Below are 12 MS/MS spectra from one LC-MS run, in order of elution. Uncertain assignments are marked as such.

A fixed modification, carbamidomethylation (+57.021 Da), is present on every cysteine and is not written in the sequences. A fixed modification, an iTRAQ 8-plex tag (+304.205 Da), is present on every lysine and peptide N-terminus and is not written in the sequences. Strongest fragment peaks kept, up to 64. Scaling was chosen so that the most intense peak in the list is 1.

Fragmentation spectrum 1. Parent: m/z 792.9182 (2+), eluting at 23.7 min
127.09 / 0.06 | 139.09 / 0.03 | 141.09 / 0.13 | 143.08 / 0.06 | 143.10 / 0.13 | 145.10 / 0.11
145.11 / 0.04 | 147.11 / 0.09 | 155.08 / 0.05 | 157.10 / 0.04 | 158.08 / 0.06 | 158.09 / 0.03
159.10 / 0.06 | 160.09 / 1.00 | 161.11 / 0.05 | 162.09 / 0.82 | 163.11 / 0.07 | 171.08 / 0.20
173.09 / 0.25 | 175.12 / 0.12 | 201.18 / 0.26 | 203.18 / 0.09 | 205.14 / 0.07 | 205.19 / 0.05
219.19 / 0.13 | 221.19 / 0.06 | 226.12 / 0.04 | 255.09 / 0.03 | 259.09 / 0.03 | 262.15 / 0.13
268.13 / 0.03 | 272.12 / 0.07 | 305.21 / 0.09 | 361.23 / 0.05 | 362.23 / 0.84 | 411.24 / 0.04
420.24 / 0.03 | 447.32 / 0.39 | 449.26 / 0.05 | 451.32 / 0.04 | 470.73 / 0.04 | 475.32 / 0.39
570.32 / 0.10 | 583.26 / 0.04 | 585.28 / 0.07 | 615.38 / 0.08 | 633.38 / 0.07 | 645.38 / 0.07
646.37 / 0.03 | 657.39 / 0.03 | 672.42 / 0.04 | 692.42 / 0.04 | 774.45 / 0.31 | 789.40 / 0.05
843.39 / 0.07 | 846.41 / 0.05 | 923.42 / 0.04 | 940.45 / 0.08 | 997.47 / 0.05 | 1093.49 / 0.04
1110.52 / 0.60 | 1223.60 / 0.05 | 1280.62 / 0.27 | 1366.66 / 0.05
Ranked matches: {"GLP(+15.99)GPP(+15.99)GPQGESR": "70%"}
Matched peaks:
- y1-NH3, 158.09
- y1, 175.12
- y2, 262.15
- internal P(+15.99)GP, 268.13
- whole tag, 305.21
- b1, 362.23
- a2, 447.32
- y9(2+), 470.73
- b2, 475.32
- b4, 645.38
- y8, 843.39
- y9-NH3, 923.42
- y9, 940.45
- y10, 997.47
- y11-NH3, 1093.49
- y11, 1110.52
- y12, 1223.60

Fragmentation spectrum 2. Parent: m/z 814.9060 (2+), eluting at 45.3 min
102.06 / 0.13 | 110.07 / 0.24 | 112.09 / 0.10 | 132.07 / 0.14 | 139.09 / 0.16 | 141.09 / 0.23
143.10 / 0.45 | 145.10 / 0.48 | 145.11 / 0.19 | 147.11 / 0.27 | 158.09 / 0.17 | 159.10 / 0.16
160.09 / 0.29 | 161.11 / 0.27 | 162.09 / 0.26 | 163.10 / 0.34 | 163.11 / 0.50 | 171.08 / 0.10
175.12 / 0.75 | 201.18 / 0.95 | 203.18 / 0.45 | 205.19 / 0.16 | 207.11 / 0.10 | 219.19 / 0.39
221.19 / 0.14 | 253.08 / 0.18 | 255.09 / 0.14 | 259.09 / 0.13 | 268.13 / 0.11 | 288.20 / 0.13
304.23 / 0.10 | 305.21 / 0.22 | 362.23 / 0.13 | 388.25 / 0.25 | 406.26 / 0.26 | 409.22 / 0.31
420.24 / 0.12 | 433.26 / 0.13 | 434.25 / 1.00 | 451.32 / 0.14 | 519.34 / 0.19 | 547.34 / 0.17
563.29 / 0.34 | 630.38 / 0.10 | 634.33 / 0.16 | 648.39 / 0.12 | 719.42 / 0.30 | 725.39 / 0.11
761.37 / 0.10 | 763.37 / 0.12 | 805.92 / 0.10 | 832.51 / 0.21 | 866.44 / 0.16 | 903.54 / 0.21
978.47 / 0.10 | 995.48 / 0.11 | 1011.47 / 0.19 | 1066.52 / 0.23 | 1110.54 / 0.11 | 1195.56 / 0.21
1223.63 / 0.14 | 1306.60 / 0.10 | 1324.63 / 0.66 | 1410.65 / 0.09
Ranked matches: {"EEAENTLQ(+0.98)SFR": "98%"}
Elemental formula: C62[13C]7H109N18[15N]O26
Monoisotopic mass: 1627.7996 Da
Protein match: Vimentin (VIM, P08670)
Taxon: Homo sapiens
Matched peaks:
- immonium E, 102.06
- immonium R-NH3, 112.09
- y1-NH3, 158.09
- y1, 175.12
- a1, 406.26
- y3, 409.22
- b1, 434.25
- b2, 563.29
- b3, 634.33
- b4, 763.37
- y7, 866.44
- b6, 978.47
- y8, 995.48
- y9, 1066.52
- y10, 1195.56

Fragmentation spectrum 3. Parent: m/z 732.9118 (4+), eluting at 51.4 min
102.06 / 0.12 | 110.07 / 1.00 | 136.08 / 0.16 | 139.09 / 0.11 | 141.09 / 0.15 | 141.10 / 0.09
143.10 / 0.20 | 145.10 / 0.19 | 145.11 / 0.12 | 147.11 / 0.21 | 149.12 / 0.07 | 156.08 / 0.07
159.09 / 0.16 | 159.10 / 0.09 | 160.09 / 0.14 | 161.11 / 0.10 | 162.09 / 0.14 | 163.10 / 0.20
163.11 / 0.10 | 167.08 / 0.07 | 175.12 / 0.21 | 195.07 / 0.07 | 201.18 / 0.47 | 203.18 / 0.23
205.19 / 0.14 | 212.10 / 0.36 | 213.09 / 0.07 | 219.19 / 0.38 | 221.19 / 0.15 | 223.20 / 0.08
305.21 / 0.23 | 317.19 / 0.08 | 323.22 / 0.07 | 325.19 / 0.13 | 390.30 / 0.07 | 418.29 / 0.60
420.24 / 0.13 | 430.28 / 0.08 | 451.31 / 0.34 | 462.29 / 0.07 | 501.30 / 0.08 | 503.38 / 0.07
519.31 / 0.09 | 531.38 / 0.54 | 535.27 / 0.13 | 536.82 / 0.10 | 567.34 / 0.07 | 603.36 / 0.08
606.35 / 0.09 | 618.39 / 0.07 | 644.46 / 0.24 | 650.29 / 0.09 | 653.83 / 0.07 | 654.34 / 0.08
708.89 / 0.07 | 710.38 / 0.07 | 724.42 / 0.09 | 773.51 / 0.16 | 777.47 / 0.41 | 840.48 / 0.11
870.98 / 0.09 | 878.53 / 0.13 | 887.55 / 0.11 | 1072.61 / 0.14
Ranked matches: {"LLLENNANPNLATTAGHTPLHIAAR picked at isotope +2": "95%"}
Elemental formula: C121[13C]7H212N39[15N]O38
Monoisotopic mass: 2925.6091 Da
Protein match: Ankyrin-1 (ANK1, P16157)
Taxon: Homo sapiens
Matched peaks:
- immonium E, 102.06
- immonium H, 110.07
- y1, 175.12
- y3, 317.19
- internal PNL, 325.19
- a1, 390.30
- b1, 418.29
- y4, 430.28
- a2, 503.38
- b2, 531.38
- y5, 567.34
- internal PLHIAA, 603.36
- b3, 644.46
- y14(2+), 708.89
- b4, 773.51
- y7, 777.47
- y17(2+), 870.98
- y8, 878.53
- b5, 887.55
- y10, 1072.61

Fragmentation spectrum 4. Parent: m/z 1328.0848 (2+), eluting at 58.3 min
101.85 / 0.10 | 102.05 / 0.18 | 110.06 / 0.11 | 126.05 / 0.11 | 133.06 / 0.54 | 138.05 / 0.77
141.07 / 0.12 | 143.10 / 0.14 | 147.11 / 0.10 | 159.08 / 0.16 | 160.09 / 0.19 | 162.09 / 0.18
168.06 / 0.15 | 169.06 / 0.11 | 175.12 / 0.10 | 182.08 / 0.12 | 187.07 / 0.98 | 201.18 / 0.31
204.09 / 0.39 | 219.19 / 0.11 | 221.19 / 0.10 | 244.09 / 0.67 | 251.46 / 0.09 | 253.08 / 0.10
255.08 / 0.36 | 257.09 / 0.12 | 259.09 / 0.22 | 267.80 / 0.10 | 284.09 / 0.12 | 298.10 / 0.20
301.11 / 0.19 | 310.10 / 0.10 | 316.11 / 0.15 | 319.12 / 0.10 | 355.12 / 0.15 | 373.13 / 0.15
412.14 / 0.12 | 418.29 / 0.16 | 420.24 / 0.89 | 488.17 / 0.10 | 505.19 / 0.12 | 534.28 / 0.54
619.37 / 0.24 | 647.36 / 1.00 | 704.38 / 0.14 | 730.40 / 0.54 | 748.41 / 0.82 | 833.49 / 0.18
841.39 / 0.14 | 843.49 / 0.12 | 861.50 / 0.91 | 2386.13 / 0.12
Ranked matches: {"DNLTLWTSENQGDEGDAGEGEN": "90%"}
Elemental formula: C101[13C]7H163N30[15N]O47
Monoisotopic mass: 2654.1523 Da
Protein match: 14-3-3 protein beta/alpha (YWHAB, P31946)
Taxon: Homo sapiens
Matched peaks:
- immonium E, 102.05
- y1, 133.06
- internal EG-CO, 159.08
- internal EG-H2O, 169.06
- internal EG, 187.07
- y2-H2O, 244.09
- internal EGE-H2O, 298.10
- y3-H2O, 301.11
- internal EGE, 316.11
- y3, 319.12
- internal EGDA, 373.13
- b1, 420.24
- y5-NH3, 488.17
- y5, 505.19
- b2, 534.28
- a3, 619.37
- b3, 647.36
- b4-H2O, 730.40
- b4, 748.41
- b5-H2O, 843.49
- b5, 861.50

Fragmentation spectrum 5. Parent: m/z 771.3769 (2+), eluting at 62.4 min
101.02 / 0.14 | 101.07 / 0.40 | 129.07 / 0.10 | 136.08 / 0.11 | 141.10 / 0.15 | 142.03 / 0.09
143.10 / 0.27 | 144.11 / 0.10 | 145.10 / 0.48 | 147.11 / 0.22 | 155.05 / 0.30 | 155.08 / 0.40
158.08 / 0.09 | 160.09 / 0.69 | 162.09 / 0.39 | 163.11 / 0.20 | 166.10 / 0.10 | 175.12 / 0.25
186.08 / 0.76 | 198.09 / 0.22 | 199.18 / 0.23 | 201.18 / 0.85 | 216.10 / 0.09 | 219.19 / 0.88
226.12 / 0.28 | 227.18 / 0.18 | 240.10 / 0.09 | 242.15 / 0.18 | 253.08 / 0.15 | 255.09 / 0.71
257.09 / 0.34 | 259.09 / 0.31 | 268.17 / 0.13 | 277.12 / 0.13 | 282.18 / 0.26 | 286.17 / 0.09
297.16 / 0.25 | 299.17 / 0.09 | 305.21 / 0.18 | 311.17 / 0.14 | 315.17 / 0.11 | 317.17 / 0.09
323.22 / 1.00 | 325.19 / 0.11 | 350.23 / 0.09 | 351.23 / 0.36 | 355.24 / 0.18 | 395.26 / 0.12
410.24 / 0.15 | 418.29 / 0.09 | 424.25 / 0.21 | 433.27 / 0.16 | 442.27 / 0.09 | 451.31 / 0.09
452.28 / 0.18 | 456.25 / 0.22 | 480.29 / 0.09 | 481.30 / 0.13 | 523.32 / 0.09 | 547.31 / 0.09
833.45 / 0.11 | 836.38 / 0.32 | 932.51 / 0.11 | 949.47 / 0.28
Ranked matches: not identified

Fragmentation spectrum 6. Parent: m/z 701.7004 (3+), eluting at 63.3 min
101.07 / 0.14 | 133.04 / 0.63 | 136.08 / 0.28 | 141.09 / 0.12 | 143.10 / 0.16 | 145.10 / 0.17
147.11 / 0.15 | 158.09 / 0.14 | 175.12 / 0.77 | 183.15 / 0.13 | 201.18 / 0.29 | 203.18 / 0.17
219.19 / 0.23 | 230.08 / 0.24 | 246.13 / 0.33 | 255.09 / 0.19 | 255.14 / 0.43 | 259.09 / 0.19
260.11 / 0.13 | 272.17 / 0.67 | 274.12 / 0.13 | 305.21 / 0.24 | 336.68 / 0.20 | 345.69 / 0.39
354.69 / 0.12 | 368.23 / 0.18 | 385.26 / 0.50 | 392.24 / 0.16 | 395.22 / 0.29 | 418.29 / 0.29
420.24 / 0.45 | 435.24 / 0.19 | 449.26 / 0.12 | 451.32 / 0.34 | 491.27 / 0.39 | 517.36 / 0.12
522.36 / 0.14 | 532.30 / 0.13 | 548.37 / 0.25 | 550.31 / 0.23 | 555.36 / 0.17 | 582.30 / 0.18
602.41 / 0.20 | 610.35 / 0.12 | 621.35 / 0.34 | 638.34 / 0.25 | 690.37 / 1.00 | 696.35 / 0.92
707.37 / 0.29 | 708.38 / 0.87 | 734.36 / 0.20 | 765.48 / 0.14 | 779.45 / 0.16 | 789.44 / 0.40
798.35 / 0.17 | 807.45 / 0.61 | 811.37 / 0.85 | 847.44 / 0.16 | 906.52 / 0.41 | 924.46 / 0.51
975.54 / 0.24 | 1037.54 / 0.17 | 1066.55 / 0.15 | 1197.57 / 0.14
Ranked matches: {"SGTASVVCLLN(+0.98)NFYPR": "98%"}
Elemental formula: C86[13C]7H147N24[15N]O28S
Monoisotopic mass: 2102.0773 Da
Matched peaks:
- immonium C(cam), 133.04
- immonium Y, 136.08
- y1-NH3, 158.09
- y1, 175.12
- internal N(+0.98)N, 230.08
- internal CL-CO, 246.13
- y2-NH3, 255.14
- internal VC, 260.11
- y2, 272.17
- internal CL, 274.12
- b1, 392.24
- y3, 435.24
- b2, 449.26
- b3-H2O, 532.30
- b3, 550.31
- y4, 582.30
- b4, 621.35
- b5-H2O, 690.37
- y5, 696.35
- b5, 708.38
- b6-H2O, 789.44
- b6, 807.45
- y6, 811.37
- b7, 906.52
- y7, 924.46
- y8, 1037.54
- b8, 1066.55
- y9, 1197.57

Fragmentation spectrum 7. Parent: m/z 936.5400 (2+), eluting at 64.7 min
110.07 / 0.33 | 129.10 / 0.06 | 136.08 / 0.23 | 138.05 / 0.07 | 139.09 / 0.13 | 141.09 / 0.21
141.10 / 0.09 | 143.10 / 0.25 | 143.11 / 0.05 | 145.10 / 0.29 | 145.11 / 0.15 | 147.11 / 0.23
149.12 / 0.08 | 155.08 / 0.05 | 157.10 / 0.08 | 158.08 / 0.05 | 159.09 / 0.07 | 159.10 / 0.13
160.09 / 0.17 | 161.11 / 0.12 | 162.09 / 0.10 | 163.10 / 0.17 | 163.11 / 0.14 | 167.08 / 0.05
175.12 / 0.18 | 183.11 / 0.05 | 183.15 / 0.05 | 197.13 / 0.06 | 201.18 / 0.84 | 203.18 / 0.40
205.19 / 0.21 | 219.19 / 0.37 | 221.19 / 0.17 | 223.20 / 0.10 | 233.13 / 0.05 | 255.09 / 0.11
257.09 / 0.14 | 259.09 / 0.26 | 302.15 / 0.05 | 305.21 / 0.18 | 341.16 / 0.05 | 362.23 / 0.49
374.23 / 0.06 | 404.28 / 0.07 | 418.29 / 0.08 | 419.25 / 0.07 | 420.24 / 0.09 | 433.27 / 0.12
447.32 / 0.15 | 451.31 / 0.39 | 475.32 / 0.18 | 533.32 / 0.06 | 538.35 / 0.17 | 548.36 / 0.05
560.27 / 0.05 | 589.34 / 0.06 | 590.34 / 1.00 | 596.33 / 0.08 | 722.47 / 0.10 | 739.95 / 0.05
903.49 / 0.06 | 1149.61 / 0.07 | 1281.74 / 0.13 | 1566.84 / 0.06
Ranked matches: {"GIDPFSLDALSK picked at isotope +1": "98%"}
Elemental formula: C71[13C]14H139N19[15N]2O25
Monoisotopic mass: 1870.0661 Da
Protein match: T-complex protein 1 subunit zeta (CCT6A, P40227)
Taxon: Homo sapiens
Matched peaks:
- whole tag, 305.21
- b1, 362.23
- a2, 447.32
- y1, 451.31
- b2, 475.32
- y2, 538.35
- internal PFSLD, 560.27
- b3, 590.34
- y4, 722.47
- b6-H2O, 903.49
- b8, 1149.61
- y9, 1281.74

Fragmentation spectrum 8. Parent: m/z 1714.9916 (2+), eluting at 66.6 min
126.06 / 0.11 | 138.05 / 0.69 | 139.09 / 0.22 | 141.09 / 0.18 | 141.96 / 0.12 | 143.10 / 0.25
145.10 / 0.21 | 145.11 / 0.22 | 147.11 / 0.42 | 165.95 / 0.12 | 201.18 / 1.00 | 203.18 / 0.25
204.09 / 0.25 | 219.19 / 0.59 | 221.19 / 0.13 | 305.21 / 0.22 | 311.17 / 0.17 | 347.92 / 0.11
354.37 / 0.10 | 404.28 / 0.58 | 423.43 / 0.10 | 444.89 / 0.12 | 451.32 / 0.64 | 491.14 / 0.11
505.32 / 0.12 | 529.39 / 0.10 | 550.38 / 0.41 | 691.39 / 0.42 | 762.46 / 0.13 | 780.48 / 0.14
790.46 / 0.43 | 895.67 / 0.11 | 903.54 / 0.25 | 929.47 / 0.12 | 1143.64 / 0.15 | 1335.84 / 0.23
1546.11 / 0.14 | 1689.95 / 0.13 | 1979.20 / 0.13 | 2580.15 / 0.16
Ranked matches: {"VETGVLKPGMVVTFAPVNVTTEVK picked at isotope +1": "60%", "VETGVLKPGMVVTFAPVN(+0.98)VTTEVK": "30%"}
Matched peaks under the best match:
- whole tag, 305.21
- internal PVN, 311.17
- b1, 404.28
- y1, 451.32
- a2, 505.32
- y2, 550.38
- b4, 691.39
- y4-H2O, 762.46
- y4, 780.48
- b5, 790.46
- b6, 903.54
- b7, 1335.84

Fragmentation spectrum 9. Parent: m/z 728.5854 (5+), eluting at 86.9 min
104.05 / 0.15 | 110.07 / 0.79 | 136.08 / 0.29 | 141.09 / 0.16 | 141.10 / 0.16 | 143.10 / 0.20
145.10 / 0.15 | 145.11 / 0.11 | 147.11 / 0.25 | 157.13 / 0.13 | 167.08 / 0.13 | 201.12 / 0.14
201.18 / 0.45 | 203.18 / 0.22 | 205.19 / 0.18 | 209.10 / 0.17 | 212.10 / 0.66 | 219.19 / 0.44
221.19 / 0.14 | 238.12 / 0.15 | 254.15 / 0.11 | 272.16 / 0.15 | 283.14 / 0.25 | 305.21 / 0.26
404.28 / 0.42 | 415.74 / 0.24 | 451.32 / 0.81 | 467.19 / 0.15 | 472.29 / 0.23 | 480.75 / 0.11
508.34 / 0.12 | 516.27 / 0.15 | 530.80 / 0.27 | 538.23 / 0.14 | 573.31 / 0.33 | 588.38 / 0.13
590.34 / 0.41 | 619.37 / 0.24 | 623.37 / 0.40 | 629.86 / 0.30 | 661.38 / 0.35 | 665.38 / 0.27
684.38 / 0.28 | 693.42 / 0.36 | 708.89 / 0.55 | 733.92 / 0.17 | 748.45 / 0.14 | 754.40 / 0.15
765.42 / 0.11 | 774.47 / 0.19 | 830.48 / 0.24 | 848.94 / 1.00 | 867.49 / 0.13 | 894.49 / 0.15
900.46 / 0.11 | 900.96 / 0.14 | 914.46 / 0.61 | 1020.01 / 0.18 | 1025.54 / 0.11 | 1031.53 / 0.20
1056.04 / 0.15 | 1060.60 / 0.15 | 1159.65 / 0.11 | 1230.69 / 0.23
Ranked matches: {"SINPDEAVAYGAAVQAAVLM(+15.99)GDKCEK picked at isotope +3": "40%", "SINPDEAVAYGAAVQ(+0.98)AAVLM(+15.99)GDKCEK picked at isotope +2": "20%"}
Matched peaks under the best match:
- immonium M, 104.05
- immonium Y, 136.08
- y1, 451.32
- b3, 619.37
- b7, 1031.53

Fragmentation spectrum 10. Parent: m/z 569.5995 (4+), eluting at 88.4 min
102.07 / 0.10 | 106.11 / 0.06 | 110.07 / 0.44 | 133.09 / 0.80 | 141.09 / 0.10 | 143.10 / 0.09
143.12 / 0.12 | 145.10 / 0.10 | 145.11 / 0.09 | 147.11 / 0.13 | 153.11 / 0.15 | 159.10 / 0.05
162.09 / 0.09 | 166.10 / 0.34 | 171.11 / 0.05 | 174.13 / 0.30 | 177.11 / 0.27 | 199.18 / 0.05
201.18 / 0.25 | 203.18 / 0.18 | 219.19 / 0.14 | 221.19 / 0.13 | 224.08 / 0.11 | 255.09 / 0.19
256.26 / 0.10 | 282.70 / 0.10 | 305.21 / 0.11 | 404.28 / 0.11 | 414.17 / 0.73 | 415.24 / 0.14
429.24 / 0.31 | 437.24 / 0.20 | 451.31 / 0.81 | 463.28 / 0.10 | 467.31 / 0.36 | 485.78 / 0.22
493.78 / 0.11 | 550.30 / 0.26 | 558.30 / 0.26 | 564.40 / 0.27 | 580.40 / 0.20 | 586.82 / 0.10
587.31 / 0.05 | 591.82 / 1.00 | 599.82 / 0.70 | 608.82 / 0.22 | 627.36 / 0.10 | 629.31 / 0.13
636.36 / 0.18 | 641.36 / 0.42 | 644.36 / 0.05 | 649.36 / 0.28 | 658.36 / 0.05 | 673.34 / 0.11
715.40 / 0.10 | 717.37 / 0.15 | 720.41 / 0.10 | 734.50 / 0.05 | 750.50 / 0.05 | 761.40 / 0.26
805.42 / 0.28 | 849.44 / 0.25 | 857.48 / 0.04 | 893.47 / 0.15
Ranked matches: {"SALSGH(+15.99)LETVILGLLK": "50%"}
Matched peaks:
- immonium H, 110.07
- y2(2+), 282.70
- whole tag, 305.21
- b6(2+), 437.24
- y1, 451.31
- b2, 463.28
- b7(2+), 493.78
- b8(2+), 558.30
- y2, 564.40
- b9-H2O(2+), 599.82
- b9(2+), 608.82
- b10-H2O(2+), 649.36
- b10(2+), 658.36
- b5, 720.41
- y4, 734.50

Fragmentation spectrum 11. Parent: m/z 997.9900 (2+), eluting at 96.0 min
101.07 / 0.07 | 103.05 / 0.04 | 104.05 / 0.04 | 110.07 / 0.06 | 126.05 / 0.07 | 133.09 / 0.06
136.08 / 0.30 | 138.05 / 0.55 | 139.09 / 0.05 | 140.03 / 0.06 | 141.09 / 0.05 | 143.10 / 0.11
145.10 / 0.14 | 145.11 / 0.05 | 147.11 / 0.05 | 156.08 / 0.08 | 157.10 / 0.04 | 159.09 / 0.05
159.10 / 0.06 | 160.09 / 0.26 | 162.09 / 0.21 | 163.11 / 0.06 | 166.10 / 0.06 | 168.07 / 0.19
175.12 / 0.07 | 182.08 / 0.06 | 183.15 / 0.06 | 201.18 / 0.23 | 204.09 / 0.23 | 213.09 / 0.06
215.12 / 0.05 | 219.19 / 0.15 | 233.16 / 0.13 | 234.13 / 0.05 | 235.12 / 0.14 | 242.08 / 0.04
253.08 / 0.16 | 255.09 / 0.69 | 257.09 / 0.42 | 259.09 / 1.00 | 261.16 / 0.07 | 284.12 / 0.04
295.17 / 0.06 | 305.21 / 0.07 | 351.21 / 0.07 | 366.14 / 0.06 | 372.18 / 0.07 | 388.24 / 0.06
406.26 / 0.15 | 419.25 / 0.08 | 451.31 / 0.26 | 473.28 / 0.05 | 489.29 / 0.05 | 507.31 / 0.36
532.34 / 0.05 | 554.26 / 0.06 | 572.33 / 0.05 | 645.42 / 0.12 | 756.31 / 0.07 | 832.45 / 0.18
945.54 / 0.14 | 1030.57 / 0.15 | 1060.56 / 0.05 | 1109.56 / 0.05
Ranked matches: {"TTPPMLDSDGSFFLY": "99%"}
Elemental formula: C85[13C]7H135N18[15N]O28S
Monoisotopic mass: 1993.9650 Da
Matched peaks:
- immonium M, 104.05
- immonium Y, 136.08
- y1, 182.08
- y2, 295.17
- whole tag, 305.21
- b1, 406.26
- b2-H2O, 489.29
- b2, 507.31
- b5, 832.45
- b6, 945.54
- b7, 1060.56

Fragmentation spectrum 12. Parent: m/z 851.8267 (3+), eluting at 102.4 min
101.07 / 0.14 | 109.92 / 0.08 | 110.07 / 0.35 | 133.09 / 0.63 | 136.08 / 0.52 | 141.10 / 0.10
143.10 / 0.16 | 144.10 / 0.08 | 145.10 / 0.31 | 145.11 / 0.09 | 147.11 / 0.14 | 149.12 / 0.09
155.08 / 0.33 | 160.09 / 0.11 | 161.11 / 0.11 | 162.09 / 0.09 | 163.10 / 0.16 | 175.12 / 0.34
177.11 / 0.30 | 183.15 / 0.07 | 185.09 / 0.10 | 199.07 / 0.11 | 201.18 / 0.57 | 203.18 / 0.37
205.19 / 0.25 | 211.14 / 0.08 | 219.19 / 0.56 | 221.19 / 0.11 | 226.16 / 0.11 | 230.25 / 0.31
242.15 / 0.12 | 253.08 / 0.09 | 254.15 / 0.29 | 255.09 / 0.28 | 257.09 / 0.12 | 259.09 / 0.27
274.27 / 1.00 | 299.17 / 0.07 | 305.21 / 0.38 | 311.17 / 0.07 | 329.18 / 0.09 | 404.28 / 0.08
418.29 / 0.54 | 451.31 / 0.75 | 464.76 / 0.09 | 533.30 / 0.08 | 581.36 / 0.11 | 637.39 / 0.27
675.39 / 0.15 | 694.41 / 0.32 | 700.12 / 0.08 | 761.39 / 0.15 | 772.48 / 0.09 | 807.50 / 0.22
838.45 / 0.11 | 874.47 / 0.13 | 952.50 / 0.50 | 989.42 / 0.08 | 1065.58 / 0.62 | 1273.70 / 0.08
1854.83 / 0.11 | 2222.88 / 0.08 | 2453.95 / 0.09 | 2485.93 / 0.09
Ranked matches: {"LQEYNIPGVIQSVIGWK picked at isotope +1": "98%"}
Elemental formula: C105[13C]14H190N28[15N]2O31
Monoisotopic mass: 2551.4624 Da
Protein match: Phosphatidate cytidylyltransferase 2 (CDS2, O95674)
Taxon: Homo sapiens
Matched peaks:
- immonium Q, 101.07
- immonium Y, 136.08
- internal PGV, 254.15
- whole tag, 305.21
- b1, 418.29
- y1, 451.31
- y2, 637.39
- b3, 675.39
- y3, 694.41
- y4, 807.50
- b4, 838.45
- b5, 952.50
- b6, 1065.58

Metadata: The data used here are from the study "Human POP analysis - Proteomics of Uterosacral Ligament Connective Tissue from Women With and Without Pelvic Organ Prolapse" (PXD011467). Species sampled: Homo sapiens. Sample details: material: uterosacral ligament connective tissue. Digestion: trypsin. The experiment used Q Exactive as its mass spectrometer.